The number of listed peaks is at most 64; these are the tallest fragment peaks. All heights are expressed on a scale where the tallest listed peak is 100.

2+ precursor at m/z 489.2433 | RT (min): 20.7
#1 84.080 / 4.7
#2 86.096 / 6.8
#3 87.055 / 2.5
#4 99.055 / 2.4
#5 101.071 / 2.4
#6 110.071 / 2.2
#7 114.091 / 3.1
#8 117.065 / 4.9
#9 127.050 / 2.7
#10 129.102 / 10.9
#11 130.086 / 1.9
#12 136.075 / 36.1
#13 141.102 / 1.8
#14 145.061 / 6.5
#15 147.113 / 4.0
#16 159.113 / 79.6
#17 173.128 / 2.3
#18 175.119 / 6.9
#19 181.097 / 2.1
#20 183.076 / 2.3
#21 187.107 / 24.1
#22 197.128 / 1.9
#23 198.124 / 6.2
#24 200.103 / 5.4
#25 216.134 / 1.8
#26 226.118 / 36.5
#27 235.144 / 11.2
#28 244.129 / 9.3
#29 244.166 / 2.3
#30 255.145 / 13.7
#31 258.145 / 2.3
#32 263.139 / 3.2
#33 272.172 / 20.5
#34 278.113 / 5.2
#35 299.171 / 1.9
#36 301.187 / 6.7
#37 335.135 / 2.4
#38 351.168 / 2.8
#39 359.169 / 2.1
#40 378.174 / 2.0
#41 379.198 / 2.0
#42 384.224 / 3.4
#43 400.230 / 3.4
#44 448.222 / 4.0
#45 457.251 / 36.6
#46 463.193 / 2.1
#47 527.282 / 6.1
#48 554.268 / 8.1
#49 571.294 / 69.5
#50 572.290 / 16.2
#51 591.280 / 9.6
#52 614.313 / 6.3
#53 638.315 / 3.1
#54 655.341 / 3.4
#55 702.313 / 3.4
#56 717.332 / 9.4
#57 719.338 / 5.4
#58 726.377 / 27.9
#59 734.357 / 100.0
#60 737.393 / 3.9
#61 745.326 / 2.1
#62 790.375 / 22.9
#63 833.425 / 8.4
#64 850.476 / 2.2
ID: GSVYNGQPR
How sure: 0.99
Could also be: n/a
Modifications: none
Mass error: -0.6 ppm
Residues whose order the peaks leave open: G1-S2
Fragment annotation: {"87.055": "immonium N", "101.071": "immonium Q", "117.065": "a2", "127.050": "b2-H2O", "136.075": "immonium Y", "145.061": "b2", "159.113": "int(SV-CO)", "175.119": "y1", "187.107": "int(SV)", "216.134": "a3", "226.118": "b3-H2O", "235.144": "int(VY-CO)", "244.129": "b3", "255.145": "y2-NH3", "263.139": "int(VY)", "272.172": "y2", "278.113": "int(YN)", "335.135": "int(YNG)", "359.169": "y6-NH3 2+", "400.230": "y3", "457.251": "y4", "463.193": "int(YNGQ)", "554.268": "y5-NH3", "571.294": "y5", "717.332": "y6-NH3", "734.357": "y6", "833.425": "y7"}

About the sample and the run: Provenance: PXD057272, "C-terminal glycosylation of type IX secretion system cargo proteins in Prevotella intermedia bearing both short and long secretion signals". The sample comes from Prevotella intermedia ATCC 25611 = DSM 20706. The study characterises C-terminal glycosylation and signal cleavage of type IX secretion system cargo proteins in Prevotella intermedia, which carry short or long C-terminal signal domains. Membrane and outer membrane vesicle fractions were partially deglycosylated, separated by SDS-PAGE into gel segments and analysed by LC-MS/MS; culture fluid proteins below 10 kDa were analysed to locate cleavage sites. Sample conditions: strain: ATCC 25611; medium: brain-heart infusion and tryptic soy broth with hemin, vitamin K and cysteine; time: 24 h growth. Peptides were produced with trypsin as the protease. Data acquired on Orbitrap Fusion Lumos.